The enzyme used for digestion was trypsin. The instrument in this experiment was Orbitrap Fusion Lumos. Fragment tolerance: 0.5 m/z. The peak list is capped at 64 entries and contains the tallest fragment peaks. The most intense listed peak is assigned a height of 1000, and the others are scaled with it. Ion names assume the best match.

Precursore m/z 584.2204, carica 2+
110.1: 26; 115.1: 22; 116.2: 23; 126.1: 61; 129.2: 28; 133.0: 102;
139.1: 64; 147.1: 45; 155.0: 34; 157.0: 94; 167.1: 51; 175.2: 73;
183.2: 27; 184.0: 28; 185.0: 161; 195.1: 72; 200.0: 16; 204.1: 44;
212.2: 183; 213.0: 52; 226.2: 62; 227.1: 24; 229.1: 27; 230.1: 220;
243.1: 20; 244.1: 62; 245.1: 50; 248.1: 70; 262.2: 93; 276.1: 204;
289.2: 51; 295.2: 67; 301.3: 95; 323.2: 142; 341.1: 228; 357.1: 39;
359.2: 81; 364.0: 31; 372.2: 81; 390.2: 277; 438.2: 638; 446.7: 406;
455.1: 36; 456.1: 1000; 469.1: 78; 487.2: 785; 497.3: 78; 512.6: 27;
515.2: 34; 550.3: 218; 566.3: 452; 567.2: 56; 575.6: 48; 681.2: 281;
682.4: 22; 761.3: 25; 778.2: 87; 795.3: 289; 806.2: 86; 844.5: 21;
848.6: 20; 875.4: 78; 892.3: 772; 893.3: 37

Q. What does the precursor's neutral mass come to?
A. 1166.426 Da, obtained as 2 × (m/z − 1.00728).

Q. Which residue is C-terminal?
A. Arginine (R).

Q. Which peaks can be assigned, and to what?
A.
133.0	a1+
157.0	y1-H2O+
175.2	y1+
248.1	a2+
276.1	b2+
289.2	y2+
341.1	y5++
372.2	y3-H2O+
390.2	y3+
446.7	y7++
469.1	b4-H2O+
487.2	b4+
550.3	y4+
681.2	y5+
761.3	b6-NH3+
778.2	b6+
795.3	y6+
875.4	y7-NH3+
892.3	y7+
893.3	y7+ isotope

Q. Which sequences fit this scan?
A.
* C[Carbamidomethyl]DPNMC[Carbamidomethyl]TNR (confidence 99%)

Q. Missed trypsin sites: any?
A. Missed cleavages: none.

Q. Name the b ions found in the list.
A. b2, b4 and b6.

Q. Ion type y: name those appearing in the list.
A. y1, y2, y3, y4, y5, y6 and y7.